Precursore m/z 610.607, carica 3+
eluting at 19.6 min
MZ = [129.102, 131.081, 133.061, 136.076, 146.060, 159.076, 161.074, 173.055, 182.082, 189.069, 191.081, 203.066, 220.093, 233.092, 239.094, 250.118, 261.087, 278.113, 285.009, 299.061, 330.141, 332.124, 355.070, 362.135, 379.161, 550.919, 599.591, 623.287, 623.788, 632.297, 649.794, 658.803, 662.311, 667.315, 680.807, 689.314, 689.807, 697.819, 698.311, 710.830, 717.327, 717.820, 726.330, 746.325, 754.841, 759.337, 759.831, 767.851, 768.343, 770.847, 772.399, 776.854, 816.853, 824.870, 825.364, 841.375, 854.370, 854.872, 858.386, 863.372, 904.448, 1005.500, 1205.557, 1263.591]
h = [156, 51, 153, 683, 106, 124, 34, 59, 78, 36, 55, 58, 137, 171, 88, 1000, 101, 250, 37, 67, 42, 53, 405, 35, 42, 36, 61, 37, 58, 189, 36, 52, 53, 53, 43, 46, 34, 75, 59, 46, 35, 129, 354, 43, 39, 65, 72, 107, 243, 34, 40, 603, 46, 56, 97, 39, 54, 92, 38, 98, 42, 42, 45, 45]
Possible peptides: {"NYTGMGNSTNKKDAQSN": "99%"}
Elemental formula: C72H116N24O30S
Cleavages seen: 10 of 16
Precursor neutral mass: 1828.799 Da
Termini: one end was not made by the enzyme
Order taken from the database: G6-S8, N10-K11, K12-Q15
Fragment annotation:
y1: 133.061
y2: 220.093
y6: 662.311
y8: 904.448
y9: 1005.500
y12: 1263.591
y12++: 632.297
y13++: 697.819
y14++: 726.330
y15++: 776.854
y16++: 858.386
b2: 278.113
b3: 379.161
y2-NH3: 203.066
y3-H2O: 330.141
y7-H2O: 772.399
y12-NH3++: 623.788
y14-H2O++: 717.327
y14-NH3++: 717.820
y15-H2O++: 767.851
y15-NH3++: 768.343
b2-NH3: 261.087
b3-NH3: 362.135
a2: 250.118
int. TG-CO: 131.081
int. TG: 159.076
int. GM-CO: 161.074
int. GM: 189.069
immonium Y: 136.076

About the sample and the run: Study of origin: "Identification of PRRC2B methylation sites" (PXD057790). Organism(s): Homo sapiens. Sample conditions: strain: HEK 293T; extract: chymotrypsin digest. The enzyme used for digestion was chymotrypsin. Mass spectrometer: Q Exactive. Fragmentation method: HCD.